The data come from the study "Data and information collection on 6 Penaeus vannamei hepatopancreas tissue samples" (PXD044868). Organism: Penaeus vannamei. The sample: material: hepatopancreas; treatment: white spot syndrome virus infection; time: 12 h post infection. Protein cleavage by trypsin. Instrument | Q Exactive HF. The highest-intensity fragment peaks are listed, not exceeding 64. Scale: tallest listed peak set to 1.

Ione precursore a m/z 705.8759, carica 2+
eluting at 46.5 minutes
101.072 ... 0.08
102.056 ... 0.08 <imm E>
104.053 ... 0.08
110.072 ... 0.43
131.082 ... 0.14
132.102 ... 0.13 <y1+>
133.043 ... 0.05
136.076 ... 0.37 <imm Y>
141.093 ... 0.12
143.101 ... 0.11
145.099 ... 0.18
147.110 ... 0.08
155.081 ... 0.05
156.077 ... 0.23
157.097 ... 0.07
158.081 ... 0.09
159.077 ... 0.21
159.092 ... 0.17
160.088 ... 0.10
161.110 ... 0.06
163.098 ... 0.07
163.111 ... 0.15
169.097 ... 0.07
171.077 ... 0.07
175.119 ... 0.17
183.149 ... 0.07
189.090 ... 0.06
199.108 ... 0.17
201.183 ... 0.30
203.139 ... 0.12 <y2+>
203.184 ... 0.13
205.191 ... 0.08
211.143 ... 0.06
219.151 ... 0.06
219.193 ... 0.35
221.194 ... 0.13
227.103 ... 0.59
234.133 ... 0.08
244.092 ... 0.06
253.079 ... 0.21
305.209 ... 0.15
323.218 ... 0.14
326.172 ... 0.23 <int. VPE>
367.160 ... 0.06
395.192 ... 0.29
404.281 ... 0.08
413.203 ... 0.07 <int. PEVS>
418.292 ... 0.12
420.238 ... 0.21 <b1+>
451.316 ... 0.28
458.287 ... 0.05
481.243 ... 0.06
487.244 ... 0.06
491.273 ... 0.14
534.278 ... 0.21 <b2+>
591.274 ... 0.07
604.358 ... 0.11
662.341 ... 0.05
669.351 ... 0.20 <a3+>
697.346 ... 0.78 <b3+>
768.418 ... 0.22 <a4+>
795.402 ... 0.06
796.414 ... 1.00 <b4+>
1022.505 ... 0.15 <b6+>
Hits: {"[iTRAQ8plex]-DNYVPEVSAL": "very strong"}
Mods: an iTRAQ 8-plex tag on the N-terminus | Error: +1.9 ppm | Bond coverage: 7 of 9 | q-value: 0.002 | Species: Penaeus vannamei | Termini: one end was not made by the enzyme